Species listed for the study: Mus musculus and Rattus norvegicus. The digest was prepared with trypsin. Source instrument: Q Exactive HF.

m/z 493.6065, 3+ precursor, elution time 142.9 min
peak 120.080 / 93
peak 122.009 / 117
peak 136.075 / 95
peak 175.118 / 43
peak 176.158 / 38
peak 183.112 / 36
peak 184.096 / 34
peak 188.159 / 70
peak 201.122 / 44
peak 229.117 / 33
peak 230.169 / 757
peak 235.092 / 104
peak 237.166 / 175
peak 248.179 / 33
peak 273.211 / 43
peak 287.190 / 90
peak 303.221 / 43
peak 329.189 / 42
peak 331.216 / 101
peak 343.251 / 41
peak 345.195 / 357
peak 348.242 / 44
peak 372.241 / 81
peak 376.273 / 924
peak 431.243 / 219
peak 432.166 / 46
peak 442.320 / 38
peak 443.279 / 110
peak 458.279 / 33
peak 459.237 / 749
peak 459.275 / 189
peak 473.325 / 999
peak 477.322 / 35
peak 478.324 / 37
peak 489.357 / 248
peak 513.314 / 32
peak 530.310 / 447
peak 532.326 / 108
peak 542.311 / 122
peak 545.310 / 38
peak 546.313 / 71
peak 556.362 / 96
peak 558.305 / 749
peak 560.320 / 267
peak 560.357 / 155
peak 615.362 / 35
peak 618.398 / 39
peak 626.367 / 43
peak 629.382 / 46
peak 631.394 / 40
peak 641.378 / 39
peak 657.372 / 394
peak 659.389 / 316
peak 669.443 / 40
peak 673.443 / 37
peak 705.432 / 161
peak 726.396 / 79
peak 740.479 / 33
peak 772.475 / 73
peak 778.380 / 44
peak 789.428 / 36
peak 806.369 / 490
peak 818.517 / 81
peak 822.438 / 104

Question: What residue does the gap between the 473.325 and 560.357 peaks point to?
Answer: Delta = 87.032; match: serine (S) (residue mass 87.032).

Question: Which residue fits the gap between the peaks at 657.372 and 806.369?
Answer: gap=148.997; residue=cysteine (C) with methylthio (MMTS) blocking; residue mass=148.997

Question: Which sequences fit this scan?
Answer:
* (+229.16)-DNVVC(+45.99)LSPK(+229.16), probability 99%

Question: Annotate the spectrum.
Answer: int(LS-H2O) = 183.11, int(LS) = 201.12, whole tag = 230.17, y2++ = 237.17, b1 = 345.20, y1 = 376.27, a2 = 431.24, b2 = 459.24, y2 = 473.33, a3 = 530.31, b3 = 558.31, y3 = 560.36, a4 = 629.38, b4 = 657.37, y4 = 673.44, b5 = 806.37, y5 = 822.44
Further peaks fit a co-eluting peptide: (+229.16)-TQTVLSELK(+229.16), charge 3, m/z 492.97; its peaks: b2 = 459.28, y2 = 489.36, b3 = 560.32, y3 = 618.40, b4 = 659.39, y4 = 705.43, b5 = 772.48, y5 = 818.52